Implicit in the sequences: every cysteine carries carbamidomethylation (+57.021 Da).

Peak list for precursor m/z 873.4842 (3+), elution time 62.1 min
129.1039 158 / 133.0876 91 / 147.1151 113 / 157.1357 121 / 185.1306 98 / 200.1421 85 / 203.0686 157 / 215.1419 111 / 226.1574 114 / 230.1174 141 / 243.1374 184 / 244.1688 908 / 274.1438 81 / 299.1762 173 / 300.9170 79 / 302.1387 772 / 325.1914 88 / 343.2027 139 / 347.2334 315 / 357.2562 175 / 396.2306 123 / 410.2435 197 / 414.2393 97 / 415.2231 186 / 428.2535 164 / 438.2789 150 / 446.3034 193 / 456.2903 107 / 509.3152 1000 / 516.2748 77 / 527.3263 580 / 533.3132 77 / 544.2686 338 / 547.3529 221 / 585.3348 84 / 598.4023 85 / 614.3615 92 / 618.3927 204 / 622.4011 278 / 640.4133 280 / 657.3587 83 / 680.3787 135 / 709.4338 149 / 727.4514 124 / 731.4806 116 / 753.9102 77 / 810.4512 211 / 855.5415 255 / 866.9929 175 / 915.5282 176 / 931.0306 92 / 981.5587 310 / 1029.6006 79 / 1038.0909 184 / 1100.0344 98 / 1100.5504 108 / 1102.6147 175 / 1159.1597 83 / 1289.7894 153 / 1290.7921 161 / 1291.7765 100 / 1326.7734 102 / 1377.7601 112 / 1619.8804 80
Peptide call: SDVLEITQILEENNATHIQIIPK - 99%
Modified residues: none
Theoretical neutral mass: 2617.3963 Da
Share of listed intensity explained: 44%
Cleavages seen: 14 of 22
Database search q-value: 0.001
Species: Carnobacterium divergens
Observed mass: 2617.431 Da
Termini: one end was not made by the enzyme
Fragment ions: 129.1039 is y1-H2O; 147.1151 is y1; 203.0686 is b2; 226.1574 is y2-H2O; 244.1688 is y2; 274.1438 is a3; 302.1387 is b3; 325.1914 is internal ITQ-H2O; 343.2027 is internal ITQ; 357.2562 is y3; 415.2231 is b4; 456.2903 is internal ITQI; 516.2748 is a5; 544.2686 is b5; 598.4023 is y5; 657.3587 is b6; 680.3787 is y12-H2O++; 753.9102 is y13++; 810.4512 is y14++; 866.9929 is y15++; 931.0306 is y16++; 981.5587 is y17++; 1038.0909 is y18++; 1102.6147 is y19++; 1159.1597 is y20++; 1377.7601 is y12; 1619.8804 is y14

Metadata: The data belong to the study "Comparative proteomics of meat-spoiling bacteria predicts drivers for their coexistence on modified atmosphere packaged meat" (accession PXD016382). Enzyme used for proteolysis: trypsin. Fragmentation was carried out by HCD, with Q Exactive HF-X as the instrument.